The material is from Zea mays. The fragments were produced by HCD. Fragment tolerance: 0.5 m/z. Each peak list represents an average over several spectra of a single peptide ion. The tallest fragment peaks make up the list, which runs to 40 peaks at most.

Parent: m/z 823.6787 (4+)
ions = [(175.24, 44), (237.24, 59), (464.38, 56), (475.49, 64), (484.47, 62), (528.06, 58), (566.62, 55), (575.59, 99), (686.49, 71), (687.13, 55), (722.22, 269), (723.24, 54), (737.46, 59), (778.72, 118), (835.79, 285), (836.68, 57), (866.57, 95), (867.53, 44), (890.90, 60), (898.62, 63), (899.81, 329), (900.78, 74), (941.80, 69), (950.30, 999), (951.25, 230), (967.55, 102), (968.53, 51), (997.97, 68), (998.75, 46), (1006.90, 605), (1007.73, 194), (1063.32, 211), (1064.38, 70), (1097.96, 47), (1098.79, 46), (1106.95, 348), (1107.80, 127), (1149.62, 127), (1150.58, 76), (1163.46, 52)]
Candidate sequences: {"VHGAVSADETLSLITQNIASTERPAENAAAVR": "very strong, 99%"}
Modified residues: none; Calculated monoisotopic mass: 3290.6855 Da
Marked peaks: 950.30 is y18++, 1006.90 is y19++, 1106.95 is y21++, 899.81 is y17++, 835.79 is y16++, 722.22 is y14++, 1063.32 is y20++, 1149.62 is b12-H2O, 778.72 is y15++, 967.55 is b10, 575.59 is b12-H2O++, 866.57 is b9, 1150.58 is b12-H2O 13C, 686.49 is y13++, 898.62 is y9, 484.47 is b10++, 737.46 is b8, 237.24 is b2, 528.06 is y10++, 464.38 is b5, 1163.46 is y22++, 968.53 is b10 13C, 867.53 is b9 13C, 175.24 is y1